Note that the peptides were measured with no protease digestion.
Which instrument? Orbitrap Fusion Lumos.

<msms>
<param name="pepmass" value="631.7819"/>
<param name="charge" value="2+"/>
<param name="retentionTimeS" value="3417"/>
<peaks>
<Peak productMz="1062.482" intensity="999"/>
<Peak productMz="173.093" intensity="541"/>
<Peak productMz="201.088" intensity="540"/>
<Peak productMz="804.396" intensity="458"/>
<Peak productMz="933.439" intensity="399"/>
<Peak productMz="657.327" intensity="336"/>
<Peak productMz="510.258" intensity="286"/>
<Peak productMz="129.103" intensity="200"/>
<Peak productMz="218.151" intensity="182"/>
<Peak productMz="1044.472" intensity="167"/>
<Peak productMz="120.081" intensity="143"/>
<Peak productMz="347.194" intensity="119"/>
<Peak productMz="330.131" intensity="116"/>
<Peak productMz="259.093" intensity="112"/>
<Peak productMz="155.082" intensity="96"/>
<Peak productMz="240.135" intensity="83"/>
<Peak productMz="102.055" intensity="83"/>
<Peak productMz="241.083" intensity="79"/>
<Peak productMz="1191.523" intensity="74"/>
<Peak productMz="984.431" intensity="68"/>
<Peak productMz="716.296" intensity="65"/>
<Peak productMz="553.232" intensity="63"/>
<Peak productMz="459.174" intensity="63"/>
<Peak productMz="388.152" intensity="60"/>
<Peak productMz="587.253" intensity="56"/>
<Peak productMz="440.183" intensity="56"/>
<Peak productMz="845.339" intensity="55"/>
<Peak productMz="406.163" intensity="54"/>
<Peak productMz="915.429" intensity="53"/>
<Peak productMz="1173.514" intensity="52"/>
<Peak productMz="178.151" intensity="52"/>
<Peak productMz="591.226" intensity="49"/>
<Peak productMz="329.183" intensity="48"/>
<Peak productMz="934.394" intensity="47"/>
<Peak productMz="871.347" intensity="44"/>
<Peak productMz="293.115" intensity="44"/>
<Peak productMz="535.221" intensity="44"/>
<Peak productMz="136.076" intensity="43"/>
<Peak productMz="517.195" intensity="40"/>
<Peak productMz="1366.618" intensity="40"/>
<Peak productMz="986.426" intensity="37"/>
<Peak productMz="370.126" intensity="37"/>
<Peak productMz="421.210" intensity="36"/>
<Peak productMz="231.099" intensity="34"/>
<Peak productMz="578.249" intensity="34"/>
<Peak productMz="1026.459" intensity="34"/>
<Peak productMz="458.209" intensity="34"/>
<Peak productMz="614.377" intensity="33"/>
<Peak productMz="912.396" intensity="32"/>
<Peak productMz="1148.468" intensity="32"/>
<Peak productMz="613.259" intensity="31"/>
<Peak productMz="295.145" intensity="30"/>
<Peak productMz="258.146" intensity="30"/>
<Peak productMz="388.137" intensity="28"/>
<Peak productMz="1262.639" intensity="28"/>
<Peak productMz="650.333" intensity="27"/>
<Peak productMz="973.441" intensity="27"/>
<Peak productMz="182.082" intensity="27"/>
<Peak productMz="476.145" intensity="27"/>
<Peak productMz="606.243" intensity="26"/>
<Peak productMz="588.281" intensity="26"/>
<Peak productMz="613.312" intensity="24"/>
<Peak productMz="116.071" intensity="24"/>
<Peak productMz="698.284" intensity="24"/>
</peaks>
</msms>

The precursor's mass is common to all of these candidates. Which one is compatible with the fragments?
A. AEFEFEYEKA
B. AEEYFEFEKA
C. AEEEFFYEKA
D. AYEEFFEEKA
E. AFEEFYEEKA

C, namely AEEEFFYEKA. Matched b and y ions per candidate: 9 for A, 9 for B, 13 for C, 5 for D and 7 for E.

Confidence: 0.99
Fragment ions: y8 1062.482; a2 173.093; b2 201.088; y6 804.396; y7 933.439; y5 657.327; y4 510.258; y2 218.151; y8-H2O 1044.472; imm. F 120.081; y3 347.194; b3 330.131; int EE 259.093; int EK-H2O 240.135; imm. E 102.055; int EE-H2O 241.083; y9 1191.523; int EEFF 553.232; b4 459.174; int EEF-H2O 388.152; int EFFY 587.253; int FYE 440.183; int EEF 406.163; y7-H2O 915.429; b9 1173.514; y3-H2O 329.183; int YE 293.115; imm. Y 136.076; int EEE-H2O 370.126; int YEK 421.210; int EE-CO 231.099; a5 578.249; int FFY 458.209; int FF 295.145; int EK 258.146; int EEE 388.137; b5 606.243